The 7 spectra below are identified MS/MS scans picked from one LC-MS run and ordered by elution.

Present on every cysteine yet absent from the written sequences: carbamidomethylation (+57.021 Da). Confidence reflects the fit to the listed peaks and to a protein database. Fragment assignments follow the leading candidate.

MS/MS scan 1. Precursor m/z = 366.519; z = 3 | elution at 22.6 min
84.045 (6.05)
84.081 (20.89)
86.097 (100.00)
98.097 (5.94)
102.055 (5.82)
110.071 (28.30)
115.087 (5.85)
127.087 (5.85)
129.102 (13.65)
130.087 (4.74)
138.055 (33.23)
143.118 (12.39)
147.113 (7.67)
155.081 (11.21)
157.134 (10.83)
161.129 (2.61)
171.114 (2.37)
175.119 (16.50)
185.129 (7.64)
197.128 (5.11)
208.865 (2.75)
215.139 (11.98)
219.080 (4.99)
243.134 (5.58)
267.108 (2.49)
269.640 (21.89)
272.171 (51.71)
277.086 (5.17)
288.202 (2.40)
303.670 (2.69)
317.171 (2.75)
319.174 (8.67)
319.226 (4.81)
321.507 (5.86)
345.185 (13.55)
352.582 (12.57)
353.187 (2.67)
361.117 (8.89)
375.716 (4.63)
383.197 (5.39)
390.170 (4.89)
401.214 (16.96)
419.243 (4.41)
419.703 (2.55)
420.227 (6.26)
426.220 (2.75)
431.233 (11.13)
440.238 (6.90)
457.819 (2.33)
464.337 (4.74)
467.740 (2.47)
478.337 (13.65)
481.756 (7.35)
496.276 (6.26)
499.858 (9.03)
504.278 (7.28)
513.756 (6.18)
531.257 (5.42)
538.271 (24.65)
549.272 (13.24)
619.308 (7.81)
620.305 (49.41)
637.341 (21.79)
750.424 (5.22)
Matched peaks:
m/z 86.097: Imm-L/I
m/z 272.171: y2
m/z 110.071: Imm-H
m/z 538.271: y4
m/z 269.640: y4++
m/z 637.341: y5
m/z 401.214: y3
m/z 175.119: y1
m/z 345.185: p-CH4SO+++
m/z 549.272: p++
m/z 215.139: internal EI-CO
m/z 155.081: b2-CH4SO
m/z 431.233: y7-H2O++
m/z 319.174: y5++
m/z 481.756: y8-CH4SO++
m/z 440.238: y7++
m/z 496.276: b5-CH4SO
m/z 513.756: y8++
m/z 84.045: Imm-E-H2O
m/z 102.055: Imm-E
m/z 243.134: internal EI
m/z 750.424: y6
m/z 277.086: internal M[Oxidation]E
m/z 219.080: b2
m/z 390.170: internal M[Oxidation]EI
m/z 375.716: y6++
m/z 267.108: internal HE
Assignment: AM[Oxidation]EIVHEPR
P(correct): 0.99
PTMs: oxidation on M2
Theoretical neutral mass: 1096.5335 Da
Intensity explained: 58%
Residues the ladder does not order: none

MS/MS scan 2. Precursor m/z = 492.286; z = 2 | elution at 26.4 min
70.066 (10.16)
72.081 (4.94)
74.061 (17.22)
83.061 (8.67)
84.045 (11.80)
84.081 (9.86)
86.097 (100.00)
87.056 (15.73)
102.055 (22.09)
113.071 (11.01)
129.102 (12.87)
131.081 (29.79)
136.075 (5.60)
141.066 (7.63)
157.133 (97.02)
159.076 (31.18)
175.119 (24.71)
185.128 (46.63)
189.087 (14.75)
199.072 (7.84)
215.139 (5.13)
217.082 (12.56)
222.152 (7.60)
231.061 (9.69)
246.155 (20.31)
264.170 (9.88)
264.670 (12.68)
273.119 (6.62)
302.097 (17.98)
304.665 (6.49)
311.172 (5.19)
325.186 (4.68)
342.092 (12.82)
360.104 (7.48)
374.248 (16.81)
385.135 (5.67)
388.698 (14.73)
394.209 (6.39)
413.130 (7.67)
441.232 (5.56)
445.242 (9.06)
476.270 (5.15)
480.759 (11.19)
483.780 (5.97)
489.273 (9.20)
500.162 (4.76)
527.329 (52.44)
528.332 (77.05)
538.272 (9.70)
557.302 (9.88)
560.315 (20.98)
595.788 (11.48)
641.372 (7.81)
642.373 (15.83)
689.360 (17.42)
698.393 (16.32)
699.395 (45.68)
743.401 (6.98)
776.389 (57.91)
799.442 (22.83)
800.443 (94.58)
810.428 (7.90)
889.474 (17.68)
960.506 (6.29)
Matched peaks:
m/z 86.097: Imm-L/I
m/z 157.133: a2
m/z 527.329: y5
m/z 185.128: b2
m/z 175.119: y1
m/z 799.442: y8
m/z 246.155: y2
m/z 74.061: Imm-T
m/z 698.393: y7
m/z 87.056: Imm-N
m/z 70.066: Imm-P
m/z 264.170: y5++
m/z 641.372: y6
m/z 273.119: internal TGN
m/z 325.186: b4-H2O
Assignment: ALTGNPAIAR
P(correct): 0.99
PTMs: none
Theoretical neutral mass: 982.5560 Da
Intensity explained: 37%
Residues the ladder does not order: A1-L2, P6-I8
Probably mixed in: ASEDDALSEADKAR/3 at m/z 493.23, with b2 159.076, y3 374.248, y4 489.273, y5 560.315, y6 689.360, y7 776.389, y8 889.474, y9 960.506

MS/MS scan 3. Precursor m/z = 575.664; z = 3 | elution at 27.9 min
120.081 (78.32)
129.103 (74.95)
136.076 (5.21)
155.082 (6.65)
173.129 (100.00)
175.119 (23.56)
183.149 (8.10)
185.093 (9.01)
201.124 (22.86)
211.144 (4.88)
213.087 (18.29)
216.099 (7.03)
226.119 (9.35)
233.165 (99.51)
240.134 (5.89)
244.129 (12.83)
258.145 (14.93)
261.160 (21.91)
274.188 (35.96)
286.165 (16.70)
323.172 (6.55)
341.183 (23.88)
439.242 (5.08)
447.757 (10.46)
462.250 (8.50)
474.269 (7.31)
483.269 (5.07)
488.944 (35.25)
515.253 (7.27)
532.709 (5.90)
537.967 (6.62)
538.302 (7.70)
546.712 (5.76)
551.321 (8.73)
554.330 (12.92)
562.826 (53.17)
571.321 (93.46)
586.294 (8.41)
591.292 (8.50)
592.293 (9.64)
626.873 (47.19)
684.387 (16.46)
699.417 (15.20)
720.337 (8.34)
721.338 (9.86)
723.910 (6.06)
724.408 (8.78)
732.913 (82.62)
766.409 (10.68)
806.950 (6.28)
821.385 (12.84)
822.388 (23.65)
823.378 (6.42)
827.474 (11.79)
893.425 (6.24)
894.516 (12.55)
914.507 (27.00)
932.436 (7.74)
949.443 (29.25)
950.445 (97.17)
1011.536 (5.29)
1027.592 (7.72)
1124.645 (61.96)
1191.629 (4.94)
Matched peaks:
m/z 173.129: internal IS-CO
m/z 233.165: a2
m/z 571.321: y5
m/z 732.913: y13++
m/z 120.081: Imm-F
m/z 1124.645: y10
m/z 562.826: y10++
m/z 626.873: y11++
m/z 274.188: y2
m/z 488.944: y13+++
m/z 914.507: y8
m/z 341.183: b6-NH3++
m/z 175.119: y1
m/z 201.124: internal IS
m/z 261.160: b2
m/z 213.087: internal PD
m/z 286.165: y5++
m/z 684.387: y12++
m/z 699.417: y6
m/z 554.330: internal PISQK
m/z 244.129: internal DK
m/z 827.474: y7
m/z 185.093: internal PD-CO
m/z 724.408: y13-H2O++ M+1
m/z 551.321: internal PDKPI
m/z 183.149: internal PI-CO
m/z 1027.592: y9
m/z 538.302: y14+++ M+1
m/z 474.269: y4
m/z 216.099: internal SQ
m/z 537.967: y14+++
m/z 723.910: y13-H2O++
m/z 211.144: internal PI
Assignment: IFPDKPISQKPAEVR
P(correct): 0.99
PTMs: none
Theoretical neutral mass: 1723.9621 Da
Intensity explained: 69%
Residues the ladder does not order: A12-E13

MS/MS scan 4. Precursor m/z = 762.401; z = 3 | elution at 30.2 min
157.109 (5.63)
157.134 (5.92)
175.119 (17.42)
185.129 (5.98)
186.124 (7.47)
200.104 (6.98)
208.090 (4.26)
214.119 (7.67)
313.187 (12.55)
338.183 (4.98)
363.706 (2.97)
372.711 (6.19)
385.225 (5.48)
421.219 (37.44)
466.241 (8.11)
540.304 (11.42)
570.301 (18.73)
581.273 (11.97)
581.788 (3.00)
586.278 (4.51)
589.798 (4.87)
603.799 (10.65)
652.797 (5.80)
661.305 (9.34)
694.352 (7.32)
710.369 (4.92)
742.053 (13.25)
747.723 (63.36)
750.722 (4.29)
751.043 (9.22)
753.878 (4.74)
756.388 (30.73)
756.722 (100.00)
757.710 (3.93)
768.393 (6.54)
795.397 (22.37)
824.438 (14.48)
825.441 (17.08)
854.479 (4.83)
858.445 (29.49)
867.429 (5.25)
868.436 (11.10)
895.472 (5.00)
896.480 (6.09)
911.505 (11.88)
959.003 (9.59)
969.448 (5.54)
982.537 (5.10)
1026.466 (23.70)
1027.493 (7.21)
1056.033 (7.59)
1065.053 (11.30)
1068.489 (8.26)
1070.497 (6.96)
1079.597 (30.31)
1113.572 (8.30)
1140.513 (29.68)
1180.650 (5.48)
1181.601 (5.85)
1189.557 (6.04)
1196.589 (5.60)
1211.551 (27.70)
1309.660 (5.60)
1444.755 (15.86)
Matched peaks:
m/z 756.722: p-NH3+++
m/z 421.219: b7++
m/z 756.388: p-H2O+++
m/z 1079.597: y11
m/z 858.445: y16++
m/z 795.397: b15++
m/z 570.301: b5
m/z 175.119: y1
m/z 1444.755: y14
m/z 911.505: y9
m/z 540.304: y11++
m/z 1065.053: y20++
m/z 603.799: b10++
m/z 959.003: b18++
m/z 1056.033: b20++
m/z 1189.557: b10-NH3
m/z 157.109: y1-H2O
m/z 1180.650: y12
m/z 982.537: y10
m/z 710.369: y20+++
m/z 854.479: y8
m/z 363.706: b6++
Assignment: RLNADRDYTTPAGGTLTLHGR
P(correct): 0.99
PTMs: none
Theoretical neutral mass: 2284.1672 Da
Intensity explained: 49%
Source protein: Malate synthase G (glcB, A0AAW3NCS4)
Residues the ladder does not order: L2-D5, Y8-T9, G14-T15, L16-L18, H19-G20

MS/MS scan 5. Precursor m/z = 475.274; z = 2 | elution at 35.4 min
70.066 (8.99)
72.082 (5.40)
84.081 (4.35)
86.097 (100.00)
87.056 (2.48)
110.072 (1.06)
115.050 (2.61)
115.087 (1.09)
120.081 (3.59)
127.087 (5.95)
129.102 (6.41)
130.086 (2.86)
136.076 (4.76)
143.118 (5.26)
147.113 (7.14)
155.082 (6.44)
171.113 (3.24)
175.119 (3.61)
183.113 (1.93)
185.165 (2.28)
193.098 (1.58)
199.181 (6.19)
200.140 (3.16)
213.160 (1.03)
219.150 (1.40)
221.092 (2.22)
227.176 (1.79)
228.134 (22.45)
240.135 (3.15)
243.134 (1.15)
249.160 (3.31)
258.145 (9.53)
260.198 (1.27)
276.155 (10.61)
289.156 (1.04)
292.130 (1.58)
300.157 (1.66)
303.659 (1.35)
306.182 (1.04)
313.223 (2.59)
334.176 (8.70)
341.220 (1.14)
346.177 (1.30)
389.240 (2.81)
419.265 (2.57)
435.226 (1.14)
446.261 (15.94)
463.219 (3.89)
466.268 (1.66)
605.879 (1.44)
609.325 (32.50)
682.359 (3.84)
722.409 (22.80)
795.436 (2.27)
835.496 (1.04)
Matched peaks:
m/z 86.097: Imm-L/I
m/z 609.325: y5
m/z 722.409: y6
m/z 228.134: b3
m/z 446.261: y4
m/z 276.155: y2
m/z 258.145: y2-H2O
m/z 334.176: internal LYG
m/z 147.113: y1
m/z 129.102: y1-H2O
m/z 199.181: internal LL-CO
m/z 143.118: internal GL-CO
m/z 136.076: Imm-Y
m/z 84.081: Imm-K-NH3
m/z 463.219: internal YGIE
m/z 171.113: internal GL
m/z 200.140: a3
m/z 130.086: y1-NH3
m/z 389.240: y3
m/z 115.050: b2
m/z 313.223: a4
m/z 87.056: a2
m/z 221.092: internal YG
m/z 227.176: internal LL
m/z 466.268: p-H2O++
m/z 300.157: internal GIE
m/z 193.098: internal YG-CO
m/z 243.134: internal IE
m/z 341.220: b4
m/z 835.496: y7
Assignment: GGLLYGIEK
P(correct): 0.99
PTMs: none
Theoretical neutral mass: 948.5280 Da
Intensity explained: 81%
Residues the ladder does not order: none

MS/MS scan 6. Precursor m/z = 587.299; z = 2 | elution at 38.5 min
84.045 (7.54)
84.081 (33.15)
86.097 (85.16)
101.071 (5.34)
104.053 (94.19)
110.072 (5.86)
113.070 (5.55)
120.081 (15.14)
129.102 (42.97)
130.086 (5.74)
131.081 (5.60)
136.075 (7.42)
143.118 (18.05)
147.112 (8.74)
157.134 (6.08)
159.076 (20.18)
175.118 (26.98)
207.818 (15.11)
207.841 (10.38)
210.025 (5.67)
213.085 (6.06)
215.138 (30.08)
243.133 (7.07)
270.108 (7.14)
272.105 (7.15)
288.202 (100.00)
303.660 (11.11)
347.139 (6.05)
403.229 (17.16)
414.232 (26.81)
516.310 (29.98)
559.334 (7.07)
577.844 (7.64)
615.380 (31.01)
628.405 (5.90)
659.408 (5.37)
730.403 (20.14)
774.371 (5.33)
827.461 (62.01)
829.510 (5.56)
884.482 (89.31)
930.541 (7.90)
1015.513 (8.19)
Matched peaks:
m/z 288.202: y2
m/z 104.053: Imm-M
m/z 884.482: y8
m/z 86.097: Imm-L/I
m/z 827.461: y7
m/z 615.380: y5
m/z 516.310: y4
m/z 175.118: y1
m/z 414.232: y7++
m/z 159.076: b2
m/z 730.403: y6
m/z 403.229: y3
m/z 1015.513: y9
m/z 272.105: b3-H2O
m/z 270.108: internal GPD
m/z 213.085: internal PD
m/z 347.139: b4
m/z 131.081: a2
Assignment: GTMGPDVIDIR
P(correct): 0.99
PTMs: none
Theoretical neutral mass: 1172.5860 Da
Intensity explained: 69%
Residues the ladder does not order: G1-T2

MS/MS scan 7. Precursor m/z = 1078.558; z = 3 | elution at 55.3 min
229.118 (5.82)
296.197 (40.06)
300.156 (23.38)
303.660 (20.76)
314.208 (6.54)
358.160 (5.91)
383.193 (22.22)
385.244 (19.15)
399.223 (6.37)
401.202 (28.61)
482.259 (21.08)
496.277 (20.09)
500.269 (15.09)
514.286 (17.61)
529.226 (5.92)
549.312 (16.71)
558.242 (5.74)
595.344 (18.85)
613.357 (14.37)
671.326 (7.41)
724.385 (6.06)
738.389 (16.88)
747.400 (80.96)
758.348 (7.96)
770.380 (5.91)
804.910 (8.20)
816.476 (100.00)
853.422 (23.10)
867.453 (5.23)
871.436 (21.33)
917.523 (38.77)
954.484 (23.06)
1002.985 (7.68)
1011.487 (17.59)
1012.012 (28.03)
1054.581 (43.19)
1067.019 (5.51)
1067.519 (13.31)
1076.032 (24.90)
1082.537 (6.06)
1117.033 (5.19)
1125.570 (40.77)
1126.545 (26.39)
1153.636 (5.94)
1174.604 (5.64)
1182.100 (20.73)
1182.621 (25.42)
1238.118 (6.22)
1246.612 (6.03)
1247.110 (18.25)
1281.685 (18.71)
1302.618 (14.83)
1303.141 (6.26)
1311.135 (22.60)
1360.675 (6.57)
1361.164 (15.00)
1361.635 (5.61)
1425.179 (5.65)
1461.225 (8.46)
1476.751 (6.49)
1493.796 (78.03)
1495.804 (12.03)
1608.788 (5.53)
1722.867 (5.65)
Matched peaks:
m/z 816.476: y7
m/z 747.400: y13++
m/z 1493.796: y13
m/z 1054.581: y9
m/z 296.197: b3-H2O
m/z 917.523: y8
m/z 1281.685: y11
m/z 738.389: y13-H2O++
m/z 549.312: y4
m/z 804.910: y14++
m/z 314.208: b3
m/z 1476.751: y13-NH3
m/z 1153.636: y10
m/z 358.160: internal EVE
m/z 229.118: internal VE
m/z 1722.867: b16-H2O
m/z 1608.788: y14
Assignment: ITVVEVEEIVENGTLDPDQVHTPGIFVQR
P(correct): 0.90
PTMs: none
Theoretical neutral mass: 3232.6616 Da
Intensity explained: 41%
Residues the ladder does not order: I1-V3, V4-L15, P17-D18, P23-I25, F26-R29

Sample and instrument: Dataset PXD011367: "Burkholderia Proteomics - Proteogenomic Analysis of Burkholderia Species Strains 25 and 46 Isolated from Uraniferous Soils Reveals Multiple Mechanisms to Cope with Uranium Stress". Biological source: Burkholderia sp. H5.7(2011). Two Burkholderia strains isolated from uranium-contaminated soil were grown in microcosms with or without uranyl nitrate to study how they cope with uranium stress. Cell proteomes from treated and untreated cultures at day 1, the time of maximum uranium depletion, were compared by label-free shotgun proteomics alongside genome sequencing. Cell pellets lysed in SDS buffer with freeze-thaw and bead beating; SDS-PAGE lanes cut into four sections, in-gel trypsin digestion; nanoLC C18 60 min gradient, Q Exactive HF data-dependent MS/MS; three technical replicates. Conditions of this sample: strain: SRS-46; genome: SAMN08567954; material: cells; treatment: untreated (no uranium); dose: 0 µM uranium; time: 1 day; medium: 4 M medium with 0.04% yeast extract. Protease: trypsin.